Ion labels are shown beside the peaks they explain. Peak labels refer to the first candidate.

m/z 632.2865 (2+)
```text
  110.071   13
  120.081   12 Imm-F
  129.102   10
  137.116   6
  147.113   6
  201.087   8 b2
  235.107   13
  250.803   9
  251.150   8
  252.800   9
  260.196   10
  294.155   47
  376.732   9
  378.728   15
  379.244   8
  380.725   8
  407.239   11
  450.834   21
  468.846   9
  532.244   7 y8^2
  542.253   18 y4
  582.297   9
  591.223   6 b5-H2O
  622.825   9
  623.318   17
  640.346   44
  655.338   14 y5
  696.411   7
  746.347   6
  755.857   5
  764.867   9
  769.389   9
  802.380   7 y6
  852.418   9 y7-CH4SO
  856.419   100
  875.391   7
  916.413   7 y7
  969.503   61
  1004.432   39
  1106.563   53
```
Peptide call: EAFNM[Oxidation]IDQNR[Label:13C(6)15N(4)] (probable)
Mods: oxidation on M5 and a heavy SILAC label on R10
Elemental formula: C45[13C]6H80N12[15N]4O19S
Precursor mass error: -0.4 ppm
Matched intensity: 13%
Bonds covered: 5 of 9
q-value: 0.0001
Stretches of unproven order: E1-A2, D7-R10

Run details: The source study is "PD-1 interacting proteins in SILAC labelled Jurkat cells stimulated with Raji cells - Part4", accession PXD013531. Sample source (organism): Homo sapiens. Sample details: strain: Jurkat T cells with heavy-labelled Raji B cells; material: PD-1-OST affinity-purified complexes from cell lysate; extract: Strep-Tactin affinity purification. The peptides result from digestion with trypsin. Acquired on Orbitrap Fusion Lumos. Note that fragments of known charge are reported as if singly charged.